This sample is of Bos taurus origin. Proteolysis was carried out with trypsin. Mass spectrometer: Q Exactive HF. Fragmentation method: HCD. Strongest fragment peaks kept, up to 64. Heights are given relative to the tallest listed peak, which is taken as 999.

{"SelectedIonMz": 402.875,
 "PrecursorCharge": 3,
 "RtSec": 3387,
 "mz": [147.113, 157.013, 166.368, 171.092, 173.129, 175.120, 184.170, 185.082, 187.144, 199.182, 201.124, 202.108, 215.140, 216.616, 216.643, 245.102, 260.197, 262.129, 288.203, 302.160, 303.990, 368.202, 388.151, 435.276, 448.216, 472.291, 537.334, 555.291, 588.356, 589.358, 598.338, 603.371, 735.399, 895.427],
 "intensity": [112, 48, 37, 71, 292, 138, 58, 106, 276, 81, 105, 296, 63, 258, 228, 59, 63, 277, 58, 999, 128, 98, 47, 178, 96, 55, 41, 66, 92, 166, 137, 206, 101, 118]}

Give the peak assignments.
175.120 y1, 288.203 y2, 435.276 y3, 598.338 y4, 735.399 y5, 368.202 y5²⁺, 895.427 y6, 448.216 y6²⁺, 555.291 y8²⁺

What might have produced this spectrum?
PTIC(cam)HYFIR
Certainty: firm, 99%
Competing matches: none in contention